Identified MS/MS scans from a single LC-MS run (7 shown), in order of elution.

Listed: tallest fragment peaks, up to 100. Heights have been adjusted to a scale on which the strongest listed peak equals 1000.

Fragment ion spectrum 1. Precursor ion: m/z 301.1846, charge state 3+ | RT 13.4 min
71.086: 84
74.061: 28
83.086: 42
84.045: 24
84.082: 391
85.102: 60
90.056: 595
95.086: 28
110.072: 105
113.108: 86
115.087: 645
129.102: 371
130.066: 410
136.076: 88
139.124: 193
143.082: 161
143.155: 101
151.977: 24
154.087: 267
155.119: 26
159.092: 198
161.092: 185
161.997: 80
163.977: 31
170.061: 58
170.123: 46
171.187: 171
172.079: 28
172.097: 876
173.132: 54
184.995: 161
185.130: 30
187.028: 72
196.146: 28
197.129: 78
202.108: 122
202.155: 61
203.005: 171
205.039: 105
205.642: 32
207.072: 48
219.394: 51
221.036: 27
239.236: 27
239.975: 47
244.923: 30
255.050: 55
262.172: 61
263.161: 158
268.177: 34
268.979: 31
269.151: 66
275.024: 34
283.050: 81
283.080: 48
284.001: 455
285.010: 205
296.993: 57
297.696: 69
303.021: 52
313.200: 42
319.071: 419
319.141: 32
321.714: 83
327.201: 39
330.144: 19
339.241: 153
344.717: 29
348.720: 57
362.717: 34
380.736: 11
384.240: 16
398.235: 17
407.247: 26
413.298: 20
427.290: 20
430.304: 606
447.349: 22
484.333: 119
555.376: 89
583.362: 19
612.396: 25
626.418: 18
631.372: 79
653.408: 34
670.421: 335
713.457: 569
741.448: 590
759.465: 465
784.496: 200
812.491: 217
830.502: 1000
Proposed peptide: AAKRKWAA - almost certain
Modifications: none
Cleavages seen: 6 of 7
Taxon: Homo sapiens
Matched peaks: y(7) at 830.502 | a(2) at 115.087 | y(1) at 90.056 | b(6) at 741.448 | a(6) at 713.457 | y(6) at 759.465 | imm(K-NH3) at 84.082 | b(7) at 812.491 | a(7) at 784.496 | imm(W) at 159.092 | y(2) at 161.092 | b(2) at 143.082 | int AKRK at 484.333 | b(5) at 555.376 | y(5) at 631.372 | b(6)-NH3^2 at 362.717 | y(7)-NH3^2 at 407.247 | int KRK at 413.298 | b(7)-NH3^2 at 398.235

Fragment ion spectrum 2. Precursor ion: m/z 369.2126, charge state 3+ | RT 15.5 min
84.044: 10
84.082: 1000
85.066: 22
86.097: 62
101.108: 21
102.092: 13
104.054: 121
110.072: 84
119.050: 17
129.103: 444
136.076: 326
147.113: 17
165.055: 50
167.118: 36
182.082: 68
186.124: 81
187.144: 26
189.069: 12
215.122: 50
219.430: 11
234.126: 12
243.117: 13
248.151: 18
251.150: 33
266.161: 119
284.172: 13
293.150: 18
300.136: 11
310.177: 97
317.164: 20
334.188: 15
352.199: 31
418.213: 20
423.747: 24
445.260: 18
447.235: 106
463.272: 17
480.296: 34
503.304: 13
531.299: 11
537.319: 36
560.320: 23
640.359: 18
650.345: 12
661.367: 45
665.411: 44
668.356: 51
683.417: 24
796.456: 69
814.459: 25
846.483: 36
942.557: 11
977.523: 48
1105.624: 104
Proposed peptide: KMGKTIHKY - almost certain
Modifications: none
Cleavages seen: 8 of 8
Taxon: Homo sapiens
Matched peaks: imm(K-NH3) at 84.082 | imm(Y) at 136.076 | imm(M) at 104.054 | y(3) at 447.235 | prec at 1105.624 | y(2) at 310.177 | imm(H) at 110.072 | b(7) at 796.456 | y(1) at 182.082 | imm(L/I) at 86.097 | y(8) at 977.523 | y(5) at 661.367 | y(7) at 846.483 | int KTIH at 480.296 | int TIH at 352.199 | y(7)^2 at 423.747 | y(4) at 560.320 | a(1) at 101.108 | int MGKT at 418.213 | b(3) at 317.164 | b(4) at 445.260 | y(2)-NH3 at 293.150 | int TIH-H2O at 334.188 | b(2)-NH3 at 243.117 | b(3)-NH3 at 300.136

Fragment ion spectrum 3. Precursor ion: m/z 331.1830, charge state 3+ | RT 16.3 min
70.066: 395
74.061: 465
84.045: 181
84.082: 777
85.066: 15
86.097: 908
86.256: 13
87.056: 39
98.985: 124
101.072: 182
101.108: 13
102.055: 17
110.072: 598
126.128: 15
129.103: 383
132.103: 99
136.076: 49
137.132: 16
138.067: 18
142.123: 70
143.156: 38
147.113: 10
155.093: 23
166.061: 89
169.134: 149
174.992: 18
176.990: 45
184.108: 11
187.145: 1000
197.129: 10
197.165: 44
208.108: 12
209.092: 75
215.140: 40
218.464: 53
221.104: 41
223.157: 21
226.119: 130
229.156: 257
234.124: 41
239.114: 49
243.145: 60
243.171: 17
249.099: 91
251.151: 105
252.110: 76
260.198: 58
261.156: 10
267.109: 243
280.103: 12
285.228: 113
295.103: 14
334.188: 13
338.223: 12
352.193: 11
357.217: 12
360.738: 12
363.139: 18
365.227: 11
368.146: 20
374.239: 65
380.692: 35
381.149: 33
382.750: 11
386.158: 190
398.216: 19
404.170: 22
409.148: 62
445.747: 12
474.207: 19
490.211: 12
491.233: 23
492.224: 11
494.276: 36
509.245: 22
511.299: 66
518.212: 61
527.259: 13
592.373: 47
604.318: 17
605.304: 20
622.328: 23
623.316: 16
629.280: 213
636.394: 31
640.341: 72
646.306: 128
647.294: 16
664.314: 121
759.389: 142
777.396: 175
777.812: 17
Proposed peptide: TIHEHNKL - almost certain
Modifications: none
Cleavages seen: 7 of 7
Taxon: Homo sapiens
Matched peaks: a(2) at 187.145 | imm(L/I) at 86.097 | imm(K-NH3) at 84.082 | imm(H) at 110.072 | a(1) at 74.061 | int HE at 267.109 | int HEH-H2O at 386.158 | imm(E-H2O) at 84.045 | y(6) at 777.396 | y(6)-H2O at 759.389 | int IH at 251.151 | y(1) at 132.103 | int HE-H2O at 249.099 | int HN at 252.110 | y(5) at 640.341 | y(4) at 511.299 | y(3) at 374.239 | int HEHN at 518.212 | int NK at 243.145 | y(2) at 260.198 | int HE-CO at 239.114 | b(2) at 215.140 | imm(N) at 87.056 | y(4)-NH3 at 494.276 | y(6)-NH3^2 at 380.692 | int EHN at 381.149 | y(5)-H2O at 622.328 | int HEH at 404.170 | int EHNK at 509.245 | int IH-CO at 223.157 | int EHN-H2O at 363.139 | y(2)-NH3 at 243.171 | imm(E) at 102.055 | y(5)-NH3 at 623.316 | b(3)-H2O at 334.188 | imm(K) at 101.108 | y(7)^2 at 445.747 | y(3)-NH3 at 357.217 | b(3) at 352.193 | b(2)-H2O at 197.129

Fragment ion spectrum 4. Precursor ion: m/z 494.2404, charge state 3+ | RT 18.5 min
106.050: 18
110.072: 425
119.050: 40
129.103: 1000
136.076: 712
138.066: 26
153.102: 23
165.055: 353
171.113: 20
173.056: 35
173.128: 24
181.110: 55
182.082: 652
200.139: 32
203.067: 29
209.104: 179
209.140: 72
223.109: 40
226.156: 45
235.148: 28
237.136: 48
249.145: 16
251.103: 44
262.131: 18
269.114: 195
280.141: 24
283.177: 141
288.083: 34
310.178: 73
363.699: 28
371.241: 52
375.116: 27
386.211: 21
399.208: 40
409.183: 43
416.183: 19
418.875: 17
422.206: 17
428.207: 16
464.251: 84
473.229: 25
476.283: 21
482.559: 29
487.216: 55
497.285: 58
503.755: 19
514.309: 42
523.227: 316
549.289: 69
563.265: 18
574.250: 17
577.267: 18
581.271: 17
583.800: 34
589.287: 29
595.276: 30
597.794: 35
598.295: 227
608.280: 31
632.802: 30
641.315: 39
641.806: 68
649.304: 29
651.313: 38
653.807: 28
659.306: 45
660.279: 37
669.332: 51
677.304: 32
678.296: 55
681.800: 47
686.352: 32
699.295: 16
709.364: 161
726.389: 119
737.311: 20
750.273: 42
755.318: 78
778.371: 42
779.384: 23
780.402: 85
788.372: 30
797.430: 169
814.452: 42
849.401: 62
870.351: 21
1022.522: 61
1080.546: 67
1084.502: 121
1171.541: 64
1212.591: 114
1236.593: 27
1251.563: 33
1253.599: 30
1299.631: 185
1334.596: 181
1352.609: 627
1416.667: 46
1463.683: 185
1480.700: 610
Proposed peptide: KTRQPDAKDGDSY - almost certain
Modifications: none
Cleavages seen: 9 of 12
Taxon: Homo sapiens
Matched peaks: imm(Y) at 136.076 | y(1) at 182.082 | y(12) at 1352.609 | prec at 1480.700 | b(11)-NH3^2 at 598.295 | y(2) at 269.114 | b(12) at 1299.631 | y(12)-H2O at 1334.596 | b(7) at 797.430 | b(6)-NH3 at 709.364 | b(6) at 726.389 | b(11) at 1212.591 | b(7)-NH3 at 780.402 | y(7) at 755.318 | b(10)^2 at 549.289 | b(12)-NH3^2 at 641.806 | b(10)-NH3 at 1080.546 | b(4)-NH3 at 497.285 | y(2)-H2O at 251.103 | b(4) at 514.309 | b(12)-H2O^2 at 641.315 | int DG at 173.056 | b(11)-H2O^2 at 597.794 | int DGD at 288.083 | y(11) at 1251.563 | int AK at 200.139 | int DS at 203.067 | b(6)^2 at 363.699 | int DGDS at 375.116 | y(8) at 870.351 | y(7)-H2O at 737.311 | b(4)-NH3^2 at 249.145

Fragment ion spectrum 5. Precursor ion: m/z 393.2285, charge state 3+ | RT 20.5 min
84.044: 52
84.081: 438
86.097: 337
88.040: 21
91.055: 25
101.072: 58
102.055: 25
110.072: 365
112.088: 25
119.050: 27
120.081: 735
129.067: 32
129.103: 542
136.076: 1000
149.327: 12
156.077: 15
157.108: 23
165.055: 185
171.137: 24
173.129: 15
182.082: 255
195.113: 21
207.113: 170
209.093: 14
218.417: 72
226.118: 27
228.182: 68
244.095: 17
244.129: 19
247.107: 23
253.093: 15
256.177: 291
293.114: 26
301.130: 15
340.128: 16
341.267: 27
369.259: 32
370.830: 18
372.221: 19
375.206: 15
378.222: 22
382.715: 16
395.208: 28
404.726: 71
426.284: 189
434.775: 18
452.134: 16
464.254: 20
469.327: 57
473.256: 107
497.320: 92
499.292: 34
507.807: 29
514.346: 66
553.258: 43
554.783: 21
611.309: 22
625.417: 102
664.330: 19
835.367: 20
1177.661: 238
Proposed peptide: RVIGAKKDQY - almost certain
Modifications: none
Cleavages seen: 7 of 9
Taxon: Homo sapiens
Matched peaks: imm(Y) at 136.076 | imm(K-NH3) at 84.081 | imm(L/I) at 86.097 | b(2) at 256.177 | y(1) at 182.082 | b(4) at 426.284 | b(6) at 625.417 | b(5) at 497.320 | a(2) at 228.182 | imm(Q) at 101.072 | a(5) at 469.327 | imm(Q-NH3) at 84.044 | y(4) at 553.258 | b(3) at 369.259 | a(3) at 341.267 | y(2)-NH3 at 293.114 | imm(R-NH3) at 112.088 | imm(D) at 88.040 | y(5)-NH3 at 664.330 | b(8)^2 at 434.775

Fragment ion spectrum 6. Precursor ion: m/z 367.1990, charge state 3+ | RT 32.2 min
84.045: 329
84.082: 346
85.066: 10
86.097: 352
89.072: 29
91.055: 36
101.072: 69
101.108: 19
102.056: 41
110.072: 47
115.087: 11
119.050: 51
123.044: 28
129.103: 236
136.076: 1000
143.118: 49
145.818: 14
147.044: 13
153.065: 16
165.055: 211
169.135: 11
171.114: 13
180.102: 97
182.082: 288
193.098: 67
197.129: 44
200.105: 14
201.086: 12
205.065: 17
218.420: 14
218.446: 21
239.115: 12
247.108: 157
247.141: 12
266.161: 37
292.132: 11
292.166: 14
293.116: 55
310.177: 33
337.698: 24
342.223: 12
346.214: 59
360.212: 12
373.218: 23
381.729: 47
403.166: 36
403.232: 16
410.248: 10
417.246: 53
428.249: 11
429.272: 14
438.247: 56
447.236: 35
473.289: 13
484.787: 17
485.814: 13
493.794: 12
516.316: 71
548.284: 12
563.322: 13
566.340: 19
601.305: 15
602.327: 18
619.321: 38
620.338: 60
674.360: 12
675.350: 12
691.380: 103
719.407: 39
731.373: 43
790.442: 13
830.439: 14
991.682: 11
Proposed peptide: KYKEAVAQY - almost certain
Modifications: none
Cleavages seen: 5 of 8
Taxon: Homo sapiens
Matched peaks: imm(Y) at 136.076 | imm(K-NH3) at 84.082 | imm(E-H2O) at 84.045 | y(1) at 182.082 | imm(Q) at 101.072 | b(5) at 620.338 | y(2)-NH3 at 293.116 | imm(E) at 102.056 | b(6) at 719.407 | a(1) at 101.108 | b(5)-H2O at 602.327 | b(3)-NH3 at 403.232 | b(2) at 292.166 | b(7) at 790.442 | b(6)^2 at 360.212 | int KEAV at 428.249

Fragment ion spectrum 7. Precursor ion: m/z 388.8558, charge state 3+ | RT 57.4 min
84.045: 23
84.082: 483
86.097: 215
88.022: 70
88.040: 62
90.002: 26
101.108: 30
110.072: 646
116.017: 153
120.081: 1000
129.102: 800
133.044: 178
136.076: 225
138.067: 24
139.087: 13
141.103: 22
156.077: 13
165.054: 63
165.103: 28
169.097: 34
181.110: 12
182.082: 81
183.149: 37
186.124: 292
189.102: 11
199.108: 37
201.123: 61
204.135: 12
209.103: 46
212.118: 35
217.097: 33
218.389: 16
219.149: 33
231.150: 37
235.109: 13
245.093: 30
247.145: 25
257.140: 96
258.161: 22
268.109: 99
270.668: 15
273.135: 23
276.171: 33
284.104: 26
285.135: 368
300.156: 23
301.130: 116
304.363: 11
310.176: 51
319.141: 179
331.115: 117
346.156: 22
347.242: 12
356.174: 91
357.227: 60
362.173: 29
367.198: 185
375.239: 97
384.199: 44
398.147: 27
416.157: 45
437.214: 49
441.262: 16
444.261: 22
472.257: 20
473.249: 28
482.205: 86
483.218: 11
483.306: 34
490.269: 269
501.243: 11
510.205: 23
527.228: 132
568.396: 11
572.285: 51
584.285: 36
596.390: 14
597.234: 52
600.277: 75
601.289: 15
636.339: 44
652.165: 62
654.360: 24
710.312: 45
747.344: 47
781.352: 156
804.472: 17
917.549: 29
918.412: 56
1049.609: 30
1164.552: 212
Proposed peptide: VFHAIDYHY - almost certain
Modifications: none
Cleavages seen: 7 of 8
Taxon: Homo sapiens
Matched peaks: imm(F) at 120.081 | imm(H) at 110.072 | imm(Y) at 136.076 | imm(L/I) at 86.097 | prec at 1164.552 | y(2) at 319.141 | y(6) at 781.352 | y(2)-H2O at 301.130 | int FHA at 356.174 | y(3) at 482.205 | y(1) at 182.082 | imm(D) at 88.040 | y(7) at 918.412 | y(4) at 597.234 | int HAID at 437.214 | int DYH at 416.157 | y(5) at 710.312 | b(3) at 384.199 | a(2) at 219.149 | b(2) at 247.145 | int AID at 300.156

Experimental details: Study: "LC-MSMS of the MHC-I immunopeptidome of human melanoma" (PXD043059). The sample comes from Homo sapiens. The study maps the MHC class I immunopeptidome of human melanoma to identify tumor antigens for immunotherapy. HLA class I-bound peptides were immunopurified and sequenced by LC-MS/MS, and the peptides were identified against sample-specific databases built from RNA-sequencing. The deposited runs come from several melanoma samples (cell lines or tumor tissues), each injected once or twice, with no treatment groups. The sample: extract: MHC class I immunoprecipitated peptides. The analysis was done without digesting the sample with a protease. Spectra were acquired on orbitrap.